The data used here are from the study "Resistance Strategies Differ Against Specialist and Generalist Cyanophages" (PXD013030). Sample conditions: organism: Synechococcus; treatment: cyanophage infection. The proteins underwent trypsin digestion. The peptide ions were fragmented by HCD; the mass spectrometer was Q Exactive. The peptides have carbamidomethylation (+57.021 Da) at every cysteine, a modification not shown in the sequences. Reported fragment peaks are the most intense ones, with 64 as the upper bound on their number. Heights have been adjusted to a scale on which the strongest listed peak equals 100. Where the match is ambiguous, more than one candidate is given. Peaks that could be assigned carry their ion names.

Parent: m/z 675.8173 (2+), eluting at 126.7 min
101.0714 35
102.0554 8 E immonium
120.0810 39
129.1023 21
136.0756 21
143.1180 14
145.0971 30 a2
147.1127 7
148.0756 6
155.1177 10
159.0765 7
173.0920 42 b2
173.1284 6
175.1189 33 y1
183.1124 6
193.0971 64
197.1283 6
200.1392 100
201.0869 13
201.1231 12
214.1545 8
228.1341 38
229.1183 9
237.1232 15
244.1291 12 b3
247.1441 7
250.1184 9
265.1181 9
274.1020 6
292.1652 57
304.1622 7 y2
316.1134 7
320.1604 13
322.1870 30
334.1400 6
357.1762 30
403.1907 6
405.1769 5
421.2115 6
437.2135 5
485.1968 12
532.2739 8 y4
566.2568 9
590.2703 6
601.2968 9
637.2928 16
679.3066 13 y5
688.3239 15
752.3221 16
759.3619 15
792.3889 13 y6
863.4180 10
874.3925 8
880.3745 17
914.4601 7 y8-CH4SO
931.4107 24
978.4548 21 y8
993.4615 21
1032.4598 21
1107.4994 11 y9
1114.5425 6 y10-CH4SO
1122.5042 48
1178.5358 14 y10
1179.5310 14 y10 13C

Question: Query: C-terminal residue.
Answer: R, arginine.

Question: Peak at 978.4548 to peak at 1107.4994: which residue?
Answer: Gap 129.0446: glutamate (E), residue mass 129.0426.

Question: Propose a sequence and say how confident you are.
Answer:
1) TAAEDALM(ox)EVER | secure

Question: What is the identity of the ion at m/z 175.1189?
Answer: That's y1 at m/z 175.1189, in other words the last residue (R), charge 1+.

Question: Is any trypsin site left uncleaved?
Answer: Missed sites: 0.

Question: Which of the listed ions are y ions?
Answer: y1, y2, y4, y5, y6, y8, y9 and y10.

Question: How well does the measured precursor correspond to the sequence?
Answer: From the calculated m/z, 675.8139, an error of +5.0 ppm follows.